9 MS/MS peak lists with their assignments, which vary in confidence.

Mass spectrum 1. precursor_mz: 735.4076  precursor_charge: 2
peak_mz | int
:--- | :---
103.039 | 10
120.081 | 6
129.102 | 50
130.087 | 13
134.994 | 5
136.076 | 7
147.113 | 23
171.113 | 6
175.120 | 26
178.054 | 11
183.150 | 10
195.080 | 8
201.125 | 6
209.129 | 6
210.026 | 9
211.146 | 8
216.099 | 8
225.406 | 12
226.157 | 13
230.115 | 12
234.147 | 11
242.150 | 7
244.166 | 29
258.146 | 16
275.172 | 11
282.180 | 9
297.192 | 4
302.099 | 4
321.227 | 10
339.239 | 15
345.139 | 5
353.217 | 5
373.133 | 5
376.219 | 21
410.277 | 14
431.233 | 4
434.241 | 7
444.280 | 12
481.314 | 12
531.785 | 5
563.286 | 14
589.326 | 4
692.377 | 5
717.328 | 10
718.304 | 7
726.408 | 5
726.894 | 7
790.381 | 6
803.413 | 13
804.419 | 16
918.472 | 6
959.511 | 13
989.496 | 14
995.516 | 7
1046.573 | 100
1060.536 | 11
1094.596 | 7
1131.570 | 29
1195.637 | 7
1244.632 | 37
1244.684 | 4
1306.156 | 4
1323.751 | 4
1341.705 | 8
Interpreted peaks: 129.10 is y1-H2O | 130.09 is y1-NH3 | 147.11 is y1 | 209.13 is b2-NH3 | 216.10 is int. GSA | 226.16 is b2 | 258.15 is y2-NH3 | 275.17 is y2 | 282.18 is int. PIA | 321.23 is b3-H2O | 339.24 is b3 | 353.22 is int. PIAA | 376.22 is y3 | 410.28 is b4 | 481.31 is b5 | 589.33 is y5 | 726.41 is parent-H2O^2 | 726.89 is parent-NH3^2 | 804.42 is y8 | 918.47 is y9 | 989.50 is y10 | 995.52 is b11 | 1060.54 is y11 | 1094.60 is b12 | 1131.57 is y12 | 1195.64 is b13 | 1244.68 is y13 | 1341.71 is y14
Best candidate: KPIAAANGSANVTQK - very high
Share of listed intensity explained: 44%
Bonds covered: 12 of 14
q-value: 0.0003
Residues whose order the peaks leave open: G8-A10

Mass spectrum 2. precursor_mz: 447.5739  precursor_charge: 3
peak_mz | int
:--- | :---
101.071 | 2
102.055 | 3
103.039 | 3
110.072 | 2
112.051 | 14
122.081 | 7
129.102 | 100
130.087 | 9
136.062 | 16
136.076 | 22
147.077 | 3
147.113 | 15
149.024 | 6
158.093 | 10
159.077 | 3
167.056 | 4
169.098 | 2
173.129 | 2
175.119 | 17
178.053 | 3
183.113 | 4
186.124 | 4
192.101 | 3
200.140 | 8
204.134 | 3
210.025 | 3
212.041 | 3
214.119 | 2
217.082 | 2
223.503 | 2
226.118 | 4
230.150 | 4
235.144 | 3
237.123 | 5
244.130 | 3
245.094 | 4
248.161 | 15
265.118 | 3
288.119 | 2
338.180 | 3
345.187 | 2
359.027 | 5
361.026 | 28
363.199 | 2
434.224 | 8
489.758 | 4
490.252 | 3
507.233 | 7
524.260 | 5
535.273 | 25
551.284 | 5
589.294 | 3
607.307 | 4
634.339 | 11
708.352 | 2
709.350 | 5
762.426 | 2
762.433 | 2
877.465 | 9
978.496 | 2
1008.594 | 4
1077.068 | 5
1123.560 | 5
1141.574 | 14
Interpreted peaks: 102.06 is imm(E) | 129.10 is y1-H2O | 130.09 is y1-NH3 | 136.08 is imm(Y) | 147.11 is y1 | 183.11 is b2-NH3 | 200.14 is b2 | 230.15 is y2-H2O | 248.16 is y2 | 288.12 is int. TGE | 345.19 is b3-H2O | 363.20 is b3 | 434.22 is y4 | 489.76 is y9^2 | 535.27 is y5 | 589.29 is b11-NH3^2 | 634.34 is y6 | 762.43 is y7 | 877.47 is y8 | 1123.56 is y10-H2O | 1141.57 is y10
Best candidate: AKYTDKVTGETK - very high
Share of listed intensity explained: 55%
Bonds covered: 9 of 11
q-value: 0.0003
Residues whose order the peaks leave open: A1-K2, G9-E10

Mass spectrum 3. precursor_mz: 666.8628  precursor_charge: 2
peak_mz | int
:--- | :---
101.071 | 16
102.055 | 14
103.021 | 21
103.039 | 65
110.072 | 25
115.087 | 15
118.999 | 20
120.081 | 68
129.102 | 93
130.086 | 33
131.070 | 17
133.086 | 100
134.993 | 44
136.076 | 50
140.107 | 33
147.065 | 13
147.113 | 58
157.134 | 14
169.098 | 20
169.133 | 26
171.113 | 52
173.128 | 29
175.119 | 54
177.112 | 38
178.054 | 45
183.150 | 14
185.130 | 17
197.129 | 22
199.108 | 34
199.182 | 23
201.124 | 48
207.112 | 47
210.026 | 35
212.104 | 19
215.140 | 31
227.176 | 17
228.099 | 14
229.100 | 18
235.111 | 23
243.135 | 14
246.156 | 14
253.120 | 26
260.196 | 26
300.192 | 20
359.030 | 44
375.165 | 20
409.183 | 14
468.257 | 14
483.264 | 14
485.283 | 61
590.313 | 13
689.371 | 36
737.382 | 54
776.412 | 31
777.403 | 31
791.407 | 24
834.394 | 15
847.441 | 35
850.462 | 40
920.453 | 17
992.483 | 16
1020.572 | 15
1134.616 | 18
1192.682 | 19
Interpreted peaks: 120.08 is imm(F) | 129.10 is y1-H2O | 130.09 is y1-NH3 | 147.11 is y1 | 171.11 is a2 | 199.11 is b2 | 260.20 is y2 | 590.31 is y5 | 737.38 is y6 | 850.46 is y7 | 1020.57 is y9 | 1134.62 is y10
Best candidate: TPNGLIFTNDLK - very high
Share of listed intensity explained: 26%
Bonds covered: 7 of 11
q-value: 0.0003
Residues whose order the peaks leave open: T1-P2, G4-L5, T8-D10

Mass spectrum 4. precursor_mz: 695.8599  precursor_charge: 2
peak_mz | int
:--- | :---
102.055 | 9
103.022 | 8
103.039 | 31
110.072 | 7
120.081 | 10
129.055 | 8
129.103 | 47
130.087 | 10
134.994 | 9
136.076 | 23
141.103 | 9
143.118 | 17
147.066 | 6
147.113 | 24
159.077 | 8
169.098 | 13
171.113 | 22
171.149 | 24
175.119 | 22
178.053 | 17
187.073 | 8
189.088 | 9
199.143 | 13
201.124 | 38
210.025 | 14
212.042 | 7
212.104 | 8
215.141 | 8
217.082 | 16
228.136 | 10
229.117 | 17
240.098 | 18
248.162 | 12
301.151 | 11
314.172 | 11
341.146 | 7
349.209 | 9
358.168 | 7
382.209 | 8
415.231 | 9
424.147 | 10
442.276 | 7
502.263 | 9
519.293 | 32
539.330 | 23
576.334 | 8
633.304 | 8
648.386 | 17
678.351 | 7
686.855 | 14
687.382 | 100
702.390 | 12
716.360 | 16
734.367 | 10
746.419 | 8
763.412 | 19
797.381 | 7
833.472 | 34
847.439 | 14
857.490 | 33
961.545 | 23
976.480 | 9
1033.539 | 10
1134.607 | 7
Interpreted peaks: 129.10 is y1-H2O | 130.09 is y1-NH3 | 147.11 is y1 | 240.10 is b2-NH3 | 248.16 is y2 | 349.21 is y3 | 576.33 is y5 | 686.86 is parent-H2O^2 | 797.38 is b8-H2O | 833.47 is y8 | 1134.61 is y11
Best candidate: QQDSVSAVVQTTK - high
Share of listed intensity explained: 19%
Bonds covered: 6 of 12
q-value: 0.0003
Residues whose order the peaks leave open: D3-V5, S6-V8, V9-Q10

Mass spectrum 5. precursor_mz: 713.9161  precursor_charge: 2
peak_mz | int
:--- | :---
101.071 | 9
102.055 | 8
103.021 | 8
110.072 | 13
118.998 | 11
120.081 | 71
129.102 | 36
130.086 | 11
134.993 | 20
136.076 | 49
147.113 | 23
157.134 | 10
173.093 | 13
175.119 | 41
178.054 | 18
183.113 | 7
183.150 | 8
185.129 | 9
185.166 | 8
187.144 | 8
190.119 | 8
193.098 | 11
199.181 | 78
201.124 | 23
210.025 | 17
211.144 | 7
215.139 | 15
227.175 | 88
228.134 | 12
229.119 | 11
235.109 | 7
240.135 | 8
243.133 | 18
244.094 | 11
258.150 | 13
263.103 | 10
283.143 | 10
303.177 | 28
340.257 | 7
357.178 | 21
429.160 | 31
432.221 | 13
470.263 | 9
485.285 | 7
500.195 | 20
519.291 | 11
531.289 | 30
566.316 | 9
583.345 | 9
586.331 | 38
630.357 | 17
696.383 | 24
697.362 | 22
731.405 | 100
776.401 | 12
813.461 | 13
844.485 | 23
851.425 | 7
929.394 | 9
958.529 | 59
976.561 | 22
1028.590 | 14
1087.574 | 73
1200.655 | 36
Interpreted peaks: 101.07 is imm(Q) | 102.06 is imm(E) | 175.12 is y1 | 183.11 is int. TV-H2O | 187.14 is int. IT-CO | 199.18 is a2 | 201.12 is int. TV | 215.14 is int. IT | 227.18 is b2 | 228.13 is int. NI | 229.12 is int. VE | 243.13 is int. IE | 244.09 is int. EN | 303.18 is y2 | 340.26 is b3 | 357.18 is int. IEN | 432.22 is y3 | 470.26 is int. LIEN | 531.29 is y4 | 566.32 is b5-NH3 | 583.35 is b5 | 630.36 is y5 | 731.41 is y6 | 844.49 is y7 | 958.53 is y8 | 1087.57 is y9 | 1200.66 is y10
Best candidate: LLIENITVVEQR - very high
Share of listed intensity explained: 55%
Bonds covered: 10 of 11
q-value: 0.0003
Residues whose order the peaks leave open: none

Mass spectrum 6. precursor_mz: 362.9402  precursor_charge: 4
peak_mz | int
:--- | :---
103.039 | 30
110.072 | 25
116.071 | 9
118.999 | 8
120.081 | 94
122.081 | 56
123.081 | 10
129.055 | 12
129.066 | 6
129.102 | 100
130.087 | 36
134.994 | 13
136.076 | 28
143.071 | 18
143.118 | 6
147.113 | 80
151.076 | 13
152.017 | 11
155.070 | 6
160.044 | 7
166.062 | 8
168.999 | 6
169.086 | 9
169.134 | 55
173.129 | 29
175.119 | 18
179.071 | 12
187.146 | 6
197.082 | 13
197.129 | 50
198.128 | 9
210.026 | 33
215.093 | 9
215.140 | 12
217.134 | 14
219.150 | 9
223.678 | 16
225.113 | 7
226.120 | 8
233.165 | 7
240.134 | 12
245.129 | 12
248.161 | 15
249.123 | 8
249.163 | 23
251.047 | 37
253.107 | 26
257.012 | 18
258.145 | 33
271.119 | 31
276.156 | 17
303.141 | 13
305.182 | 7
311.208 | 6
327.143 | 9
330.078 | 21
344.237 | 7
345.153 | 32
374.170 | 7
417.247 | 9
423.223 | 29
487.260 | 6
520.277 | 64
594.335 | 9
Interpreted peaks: 120.08 is imm(F) | 129.10 is y1-H2O | 130.09 is y1-NH3 | 147.11 is y1 | 258.15 is y2-H2O | 276.16 is y2 | 374.17 is int. PFE | 423.22 is y3 | 487.26 is y8-NH3^2 | 520.28 is y4
Best candidate: TNKDDKLNPFEK - high
Share of listed intensity explained: 34%
Bonds covered: 4 of 11
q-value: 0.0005
Residues whose order the peaks leave open: T1-N8

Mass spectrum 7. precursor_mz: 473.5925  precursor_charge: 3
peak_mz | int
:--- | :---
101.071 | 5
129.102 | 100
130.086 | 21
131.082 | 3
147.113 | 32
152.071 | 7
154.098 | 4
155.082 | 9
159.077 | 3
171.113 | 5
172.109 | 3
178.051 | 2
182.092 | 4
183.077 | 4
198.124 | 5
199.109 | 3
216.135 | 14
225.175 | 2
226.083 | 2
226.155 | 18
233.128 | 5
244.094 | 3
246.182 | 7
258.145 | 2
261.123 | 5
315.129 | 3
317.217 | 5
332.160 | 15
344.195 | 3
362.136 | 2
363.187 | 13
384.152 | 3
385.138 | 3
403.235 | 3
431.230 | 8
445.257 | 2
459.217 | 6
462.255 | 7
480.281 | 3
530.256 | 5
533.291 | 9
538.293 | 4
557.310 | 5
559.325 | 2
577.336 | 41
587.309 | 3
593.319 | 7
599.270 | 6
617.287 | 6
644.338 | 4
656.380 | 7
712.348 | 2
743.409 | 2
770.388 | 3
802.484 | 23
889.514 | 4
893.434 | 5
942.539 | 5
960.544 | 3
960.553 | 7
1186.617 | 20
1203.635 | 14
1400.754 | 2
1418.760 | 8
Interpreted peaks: 101.07 is imm(Q) | 129.10 is y1-H2O | 130.09 is y1-NH3 | 131.08 is int. AS-CO | 147.11 is y1 | 159.08 is int. AS | 171.11 is int. AV | 198.12 is b2-H2O | 199.11 is b2-NH3 | 216.14 is b2 | 226.16 is int. PK | 233.13 is int. PY-CO | 244.09 is int. QD | 246.18 is y2 | 261.12 is int. PY | 315.13 is int. QDA | 317.22 is y3 | 332.16 is int. PYA | 344.20 is b3 | 431.23 is int. PYAV | 445.26 is y8^2 | 459.22 is b4 | 480.28 is y4 | 530.26 is b5 | 538.29 is y10^2 | 557.31 is int. PKPYA | 577.34 is y5 | 593.32 is y11-H2O^2 | 617.29 is b6 | 656.38 is int. PKPYAV | 802.48 is y7 | 889.51 is y8 | 942.54 is y9-H2O | 960.55 is y9 | 1186.62 is y11-NH3 | 1203.64 is y11 | 1418.76 is parent
Best candidate: SKQDASPKPYAVK - very high
Share of listed intensity explained: 79%
Bonds covered: 10 of 12
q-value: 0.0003
Residues whose order the peaks leave open: S1-K2, P7-K8

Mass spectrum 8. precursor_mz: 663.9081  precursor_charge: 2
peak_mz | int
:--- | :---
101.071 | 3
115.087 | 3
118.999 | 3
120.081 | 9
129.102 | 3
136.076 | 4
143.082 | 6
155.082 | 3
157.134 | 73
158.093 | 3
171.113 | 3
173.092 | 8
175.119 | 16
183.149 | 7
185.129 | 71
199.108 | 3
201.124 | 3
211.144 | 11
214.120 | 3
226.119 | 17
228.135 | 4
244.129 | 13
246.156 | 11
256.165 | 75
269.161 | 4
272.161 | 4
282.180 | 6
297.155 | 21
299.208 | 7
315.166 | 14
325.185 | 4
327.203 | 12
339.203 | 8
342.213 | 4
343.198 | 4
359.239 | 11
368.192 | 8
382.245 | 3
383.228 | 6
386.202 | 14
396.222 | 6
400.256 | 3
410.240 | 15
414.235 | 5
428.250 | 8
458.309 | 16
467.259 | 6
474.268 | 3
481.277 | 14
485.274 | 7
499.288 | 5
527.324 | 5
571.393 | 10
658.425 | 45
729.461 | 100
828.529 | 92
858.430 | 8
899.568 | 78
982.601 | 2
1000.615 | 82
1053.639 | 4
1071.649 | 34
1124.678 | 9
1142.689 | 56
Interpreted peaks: 120.08 is imm(F) | 129.10 is y1-H2O | 214.12 is b2 | 272.16 is int. ITG | 299.21 is a3 | 327.20 is b3 | 400.26 is a4 | 410.24 is b4-H2O | 428.25 is b4 | 467.26 is b5-H2O | 485.27 is b5 | 729.46 is y6 | 899.57 is y8 | 982.60 is y9-H2O | 1000.62 is y9
Best candidate: NVITGLIKPPFK - moderate

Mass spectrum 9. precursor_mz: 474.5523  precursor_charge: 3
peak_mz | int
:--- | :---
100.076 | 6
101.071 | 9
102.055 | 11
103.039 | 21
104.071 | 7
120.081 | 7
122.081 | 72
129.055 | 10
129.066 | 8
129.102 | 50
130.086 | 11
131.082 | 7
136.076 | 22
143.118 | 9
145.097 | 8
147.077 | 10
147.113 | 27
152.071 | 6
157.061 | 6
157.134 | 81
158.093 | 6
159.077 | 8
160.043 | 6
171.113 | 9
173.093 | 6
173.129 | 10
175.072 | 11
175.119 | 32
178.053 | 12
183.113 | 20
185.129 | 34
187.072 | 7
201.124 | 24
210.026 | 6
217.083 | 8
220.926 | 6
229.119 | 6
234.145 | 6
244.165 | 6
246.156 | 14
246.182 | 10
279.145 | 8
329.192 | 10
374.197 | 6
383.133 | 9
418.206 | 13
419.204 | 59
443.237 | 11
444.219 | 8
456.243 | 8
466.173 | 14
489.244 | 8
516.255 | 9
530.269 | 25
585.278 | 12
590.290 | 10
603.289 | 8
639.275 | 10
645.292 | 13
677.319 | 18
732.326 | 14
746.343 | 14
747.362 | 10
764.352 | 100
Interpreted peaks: 120.08 is imm(F) | 158.09 is y1-NH3 | 175.12 is y1 | 329.19 is y3 | 419.20 is b3 | 443.24 is y4 | 516.26 is b4 | 530.27 is y5 | 585.28 is b5-H2O | 603.29 is b5 | 645.29 is y6 | 732.33 is y7
Best candidate: RFDPSSSDSNGPR - very high
Share of listed intensity explained: 20%
Bonds covered: 9 of 12
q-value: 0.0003
Residues whose order the peaks leave open: R1-D3, G11-P12

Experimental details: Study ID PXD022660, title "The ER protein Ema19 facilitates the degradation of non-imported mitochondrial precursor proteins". Species listed for the study: Chlamydomonas reinhardtii and Saccharomyces cerevisiae. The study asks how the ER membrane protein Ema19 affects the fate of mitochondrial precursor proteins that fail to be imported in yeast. The digestion used trypsin. What were the spectra measured on? Q Exactive HF. Note that fragments of known charge are reported as if singly charged.